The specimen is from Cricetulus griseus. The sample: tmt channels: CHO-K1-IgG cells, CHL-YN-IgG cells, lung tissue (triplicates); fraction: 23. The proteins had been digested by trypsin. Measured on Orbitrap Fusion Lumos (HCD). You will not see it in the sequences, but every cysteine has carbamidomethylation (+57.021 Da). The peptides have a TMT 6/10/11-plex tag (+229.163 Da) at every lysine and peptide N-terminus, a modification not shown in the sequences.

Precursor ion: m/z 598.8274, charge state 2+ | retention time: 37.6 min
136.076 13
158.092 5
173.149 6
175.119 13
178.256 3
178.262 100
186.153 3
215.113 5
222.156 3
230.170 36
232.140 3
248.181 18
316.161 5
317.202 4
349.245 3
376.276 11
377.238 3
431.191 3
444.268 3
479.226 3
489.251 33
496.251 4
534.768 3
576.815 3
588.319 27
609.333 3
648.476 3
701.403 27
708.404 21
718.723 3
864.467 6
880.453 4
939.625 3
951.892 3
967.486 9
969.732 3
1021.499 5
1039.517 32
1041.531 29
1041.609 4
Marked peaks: 136.076 immonium Y; 158.092 y(1)-17; 175.119 y(1); 215.113 y(2)-17; 230.170 whole tag; 232.140 y(2); 316.161 y(3)-17; 317.202 b(1); 479.226 y(4)-17; 489.251 b(3); 496.251 y(4); 588.319 b(4); 609.333 y(5); 701.403 b(5); 708.404 y(6); 864.467 b(6); 880.453 y(8)
First choice: SGDVIYTGR - 99%
Calculated mass: 1195.6400 Da
Precursor error: +0.2 ppm
Explained intensity: 45%
Bonds covered: 7 of 8
Observed mass: 1195.640 Da